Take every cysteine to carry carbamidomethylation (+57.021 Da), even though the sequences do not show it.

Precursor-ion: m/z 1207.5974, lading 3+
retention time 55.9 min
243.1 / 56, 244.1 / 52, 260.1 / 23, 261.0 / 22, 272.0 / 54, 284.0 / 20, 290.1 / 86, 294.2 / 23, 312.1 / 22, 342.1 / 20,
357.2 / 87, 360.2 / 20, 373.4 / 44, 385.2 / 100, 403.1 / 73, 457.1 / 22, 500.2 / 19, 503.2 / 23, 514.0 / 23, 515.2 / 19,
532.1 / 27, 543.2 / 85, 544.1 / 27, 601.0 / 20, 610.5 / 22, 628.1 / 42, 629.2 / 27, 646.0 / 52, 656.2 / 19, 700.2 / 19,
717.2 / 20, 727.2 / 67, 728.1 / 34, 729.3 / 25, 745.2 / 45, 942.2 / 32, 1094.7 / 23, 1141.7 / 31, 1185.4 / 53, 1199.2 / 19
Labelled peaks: 260.1: y2, 373.4: y3, 543.2: y5, 1141.7: y21^2, 1185.4: y22^2, 290.1: b2, 403.1: b3, 532.1: b4, 646.0: b5, 745.2: b6, 514.0: b4-18, 717.2: a6, 272.0: b2-18 or y5^2, 628.1: y17^3 or b5-18, 727.2: b6-18 or y13^2, 544.1: y5 13C
Proposed sequence: ECLENVGYSTVSSAELGEDKPSYYVNSVGLLLK
Confidence in the match: 0.90
Lower-ranked matches: nothing close
Formula: C159H250N38O56S | Precursor mass error: +2.8 ppm | Intensity explained: 50% | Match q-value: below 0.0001 | Protein match: Actin-like segregation protein (alfA, S5DTP8) | Taxon: Bacillus subtilis | Precursor neutral mass: 3619.770 Da | Stretches of unproven order: E1-C2, G7-V11, S13-V28, G29-L30, L32-K33

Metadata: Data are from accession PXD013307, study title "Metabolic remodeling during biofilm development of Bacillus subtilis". The sample comes from Bacillus subtilis subsp. subtilis NCIB 3610 = ATCC 6051 = DSM 10. Sample details: strain: NCIB 3610; material: pellicle biofilm cells; time: 32 h. Proteins were digested with trypsin. The fragments were produced by HCD. MS2 resolution: low (0.5 m/z tolerance).